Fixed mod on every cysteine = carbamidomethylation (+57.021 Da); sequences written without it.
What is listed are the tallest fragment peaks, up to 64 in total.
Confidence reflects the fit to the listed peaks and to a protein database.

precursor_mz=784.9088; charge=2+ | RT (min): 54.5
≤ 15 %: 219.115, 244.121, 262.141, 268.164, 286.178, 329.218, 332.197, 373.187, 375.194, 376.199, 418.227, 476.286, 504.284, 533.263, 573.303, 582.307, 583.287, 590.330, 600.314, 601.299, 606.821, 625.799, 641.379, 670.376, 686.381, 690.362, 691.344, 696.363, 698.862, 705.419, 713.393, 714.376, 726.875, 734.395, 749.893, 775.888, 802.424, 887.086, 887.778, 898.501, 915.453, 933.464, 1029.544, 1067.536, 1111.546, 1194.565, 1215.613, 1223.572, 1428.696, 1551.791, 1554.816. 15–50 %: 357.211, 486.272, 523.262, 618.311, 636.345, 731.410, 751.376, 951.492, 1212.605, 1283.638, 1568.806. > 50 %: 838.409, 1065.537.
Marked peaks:
m/z 219.12: int. AF
m/z 268.16: b3-H2O
m/z 286.18: b3
m/z 329.22: a4
m/z 332.20: int. IAF
m/z 357.21: b4
m/z 376.20: y3
m/z 476.29: a5
m/z 486.27: b5-H2O
m/z 504.28: b5
m/z 523.26: y4
m/z 533.26: y9²⁺
m/z 600.31: b6-H2O
m/z 601.30: b6-NH3
m/z 636.35: y5
m/z 690.36: y12-NH3²⁺
m/z 698.86: y12²⁺
m/z 713.39: b7-H2O
m/z 714.38: b7-NH3
m/z 731.41: b7
m/z 751.38: y6
m/z 838.41: y7
m/z 915.45: b9-H2O
m/z 933.46: b9
m/z 951.49: y8
m/z 1029.54: b10-NH3
m/z 1065.54: y9
m/z 1212.61: y10
m/z 1283.64: y11
m/z 1568.81: precursor
Putative peptide: ATIAFNISDIFNSR
Probability: 0.99
Theoretical neutral mass: 1567.7995 Da
Explained intensity: 78%
Cleavages seen: 10 of 13
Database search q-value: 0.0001
Stretches of unproven order: A1-T2, N12-R14

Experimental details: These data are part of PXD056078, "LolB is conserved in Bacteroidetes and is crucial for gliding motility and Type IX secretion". The sample is from Flavobacterium johnsoniae. The peptides result from digestion with trypsin. The spectra were recorded on timsTOF Pro.